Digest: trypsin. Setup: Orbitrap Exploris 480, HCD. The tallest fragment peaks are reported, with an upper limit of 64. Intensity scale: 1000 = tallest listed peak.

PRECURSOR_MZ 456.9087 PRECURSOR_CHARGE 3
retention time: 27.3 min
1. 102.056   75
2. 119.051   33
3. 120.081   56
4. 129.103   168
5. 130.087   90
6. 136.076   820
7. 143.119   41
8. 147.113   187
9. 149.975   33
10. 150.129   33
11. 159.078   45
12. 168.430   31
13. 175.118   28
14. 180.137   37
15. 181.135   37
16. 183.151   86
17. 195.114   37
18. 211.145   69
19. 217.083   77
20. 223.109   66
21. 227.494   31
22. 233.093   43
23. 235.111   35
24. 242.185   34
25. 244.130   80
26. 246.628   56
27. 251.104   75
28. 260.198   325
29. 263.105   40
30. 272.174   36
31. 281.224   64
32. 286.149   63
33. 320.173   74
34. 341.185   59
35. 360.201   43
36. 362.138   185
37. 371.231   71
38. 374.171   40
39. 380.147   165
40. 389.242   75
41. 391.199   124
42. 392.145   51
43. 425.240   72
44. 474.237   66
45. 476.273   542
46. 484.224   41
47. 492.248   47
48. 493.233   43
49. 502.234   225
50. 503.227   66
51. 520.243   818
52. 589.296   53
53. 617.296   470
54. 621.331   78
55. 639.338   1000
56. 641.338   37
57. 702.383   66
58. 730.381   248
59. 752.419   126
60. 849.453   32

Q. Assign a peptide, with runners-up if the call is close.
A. KDFEPLYSELK (0.99)

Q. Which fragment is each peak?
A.
mz,ion
147.11,y1
260.20,y2
389.24,y3
476.27,y4
639.34,y5
320.17,y5^2
752.42,y6
425.24,y7^2
244.13,b2
391.20,b3
520.24,b4
617.30,b5
730.38,b6
129.10,y1-H2O
130.09,y1-NH3
242.19,y2-H2O
371.23,y3-H2O
621.33,y5-H2O
374.17,b3-NH3
502.23,b4-H2O
492.25,a4
589.30,a5
702.38,a6
183.15,int PL-CO
211.15,int PL
217.08,int SE
223.11,int YS-CO
233.09,int YS-H2O
235.11,int DF-CO
251.10,int YS
263.11,int DF
362.14,int YSE-H2O
380.15,int YSE
392.15,int DFE
493.23,int LYSE
102.06,imm(E)
120.08,imm(F)
136.08,imm(Y)

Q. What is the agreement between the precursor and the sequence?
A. The computed m/z is 456.9064; the error is therefore +5.1 ppm.

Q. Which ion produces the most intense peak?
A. The peak at m/z 639.338 is assigned to y5, which represents the last 5 residues (YSELK), charge 1+.

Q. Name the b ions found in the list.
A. b2, b3, b4, b5 and b6.